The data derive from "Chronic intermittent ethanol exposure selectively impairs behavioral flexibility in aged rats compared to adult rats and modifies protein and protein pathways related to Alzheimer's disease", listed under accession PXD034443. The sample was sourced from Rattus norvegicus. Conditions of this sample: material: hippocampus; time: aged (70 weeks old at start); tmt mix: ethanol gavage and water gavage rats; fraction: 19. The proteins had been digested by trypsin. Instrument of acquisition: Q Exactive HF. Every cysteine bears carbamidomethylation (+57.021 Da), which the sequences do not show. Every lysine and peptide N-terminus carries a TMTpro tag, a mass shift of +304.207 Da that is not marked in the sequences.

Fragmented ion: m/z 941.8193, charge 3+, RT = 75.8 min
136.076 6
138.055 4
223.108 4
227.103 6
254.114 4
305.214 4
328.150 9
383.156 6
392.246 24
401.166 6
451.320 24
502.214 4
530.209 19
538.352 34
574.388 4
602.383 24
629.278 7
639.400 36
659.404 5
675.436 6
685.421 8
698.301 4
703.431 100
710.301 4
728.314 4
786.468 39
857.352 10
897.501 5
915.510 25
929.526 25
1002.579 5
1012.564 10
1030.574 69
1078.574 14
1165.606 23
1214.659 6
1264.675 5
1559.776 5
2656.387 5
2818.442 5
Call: SPLTPETPSSEEVSYEFTSK (confidence 0.99)
Modifications: only the fixed ones | Formula: C113[13C]14H197N23[15N]4O44 | Calculated monoisotopic mass: 2822.4359 Da | Backbone bonds with an ion: 14 of 19 | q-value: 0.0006 | From protein: Ankyrin 3 (Ank3, A0ABK0M8U1) | Position in protein: 3110-3129 | Species: Rattus norvegicus | Residues the ladder does not order: P2-L3, P5-E6, P8-S9, S10-E12
Peak labels:
136.076 6 immonium Y
138.055 4 none
223.108 4 none
227.103 6 int. PE
254.114 4 none
305.214 4 tag ion
328.150 9 int. TPE
383.156 6 none
392.246 24 b1+
401.166 6 int. PSSE
451.320 24 y1+
502.214 4 none
530.209 19 int. PSSEE
538.352 34 y2+
574.388 4 a3+
602.383 24 b3+
629.278 7 int. PSSEEV
639.400 36 y3+
659.404 5 none
675.436 6 a4+
685.421 8 b4-H2O+
698.301 4 none
703.431 100 b4+
710.301 4 none
728.314 4 none
786.468 39 y4+
857.352 10 none
897.501 5 y5-H2O+
915.510 25 y5+
929.526 25 b6+
1002.579 5 a7+
1012.564 10 b7-H2O+
1030.574 69 b7+
1078.574 14 y6+
1165.606 23 y7+
1214.659 6 b9+
1264.675 5 y8+
1559.776 5 b12+
2656.387 5 none
2818.442 5 none